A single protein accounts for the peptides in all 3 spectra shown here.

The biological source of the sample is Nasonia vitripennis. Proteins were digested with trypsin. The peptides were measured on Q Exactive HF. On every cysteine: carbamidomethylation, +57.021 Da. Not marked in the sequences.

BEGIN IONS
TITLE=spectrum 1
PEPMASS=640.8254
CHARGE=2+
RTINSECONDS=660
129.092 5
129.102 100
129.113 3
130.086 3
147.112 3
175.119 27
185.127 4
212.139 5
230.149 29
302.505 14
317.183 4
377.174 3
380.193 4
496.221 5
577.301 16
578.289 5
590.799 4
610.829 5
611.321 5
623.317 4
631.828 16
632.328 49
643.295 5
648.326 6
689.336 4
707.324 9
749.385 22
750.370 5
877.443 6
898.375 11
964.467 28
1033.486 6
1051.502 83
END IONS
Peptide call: TKSSQTASLSDR
Reliability: high
What each peak is:
y10+ 1051.502
b2+ 230.149
y9+ 964.467
y1+ 175.119
y7+ 749.385
y5+ 577.301
p-H2O++ 631.828
y8+ 877.443
y6+ 648.326
y10-H2O+ 1033.486
b2-H2O+ 212.139
b3+ 317.183
imm(R) 129.113
y3+ 377.174

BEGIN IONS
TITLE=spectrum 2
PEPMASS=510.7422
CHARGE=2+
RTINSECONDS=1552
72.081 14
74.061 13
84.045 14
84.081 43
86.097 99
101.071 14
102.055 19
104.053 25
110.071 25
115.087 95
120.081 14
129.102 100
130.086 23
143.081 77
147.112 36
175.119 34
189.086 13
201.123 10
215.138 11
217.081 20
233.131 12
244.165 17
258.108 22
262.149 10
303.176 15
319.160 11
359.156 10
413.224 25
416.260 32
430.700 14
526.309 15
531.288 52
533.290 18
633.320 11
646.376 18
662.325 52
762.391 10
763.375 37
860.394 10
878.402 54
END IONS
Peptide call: AADTMDIQR
Reliability: high
What each peak is:
imm(L/I) 86.097
a2+ 115.087
b2+ 143.081
y7+ 878.402
y5+ 662.325
y4+ 531.288
y6+ 763.375
y1+ 175.119
y3+ 416.260
imm(M) 104.053
b3+ 258.108
DT internal 217.081
y2+ 303.176
imm(Q-NH3) 84.045
imm(Q) 101.071
y7-H2O++ 430.700
DT-CO internal 189.086
imm(T) 74.061
b4+ 359.156
y7-H2O+ 860.394

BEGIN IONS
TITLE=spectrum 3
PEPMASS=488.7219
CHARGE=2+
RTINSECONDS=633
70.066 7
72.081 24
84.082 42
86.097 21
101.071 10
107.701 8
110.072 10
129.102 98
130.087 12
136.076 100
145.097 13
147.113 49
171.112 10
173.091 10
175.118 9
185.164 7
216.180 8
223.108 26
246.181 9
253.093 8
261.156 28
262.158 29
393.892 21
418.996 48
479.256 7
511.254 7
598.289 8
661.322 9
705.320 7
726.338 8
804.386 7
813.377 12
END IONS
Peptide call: YSQSYSNK
Reliability: high
What each peak is:
imm(Y) 136.076
y1-H2O+ 129.102
y1+ 147.113
imm(K-NH3) 84.082
y2+ 261.156
a2+ 223.108
y1-NH3+ 130.087
y7+ 813.377
imm(Q) 101.071
y5+ 598.289
y6+ 726.338
y4+ 511.254

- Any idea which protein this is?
  Tumor suppressor candidate 3 (A0A7M7LME2).

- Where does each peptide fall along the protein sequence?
  TKSSQTASLSDR (26-37), YSQSYSNK (103-110), AADTMDIQR (147-155).

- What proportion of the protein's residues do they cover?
  29 of 331 residues, which is 9%.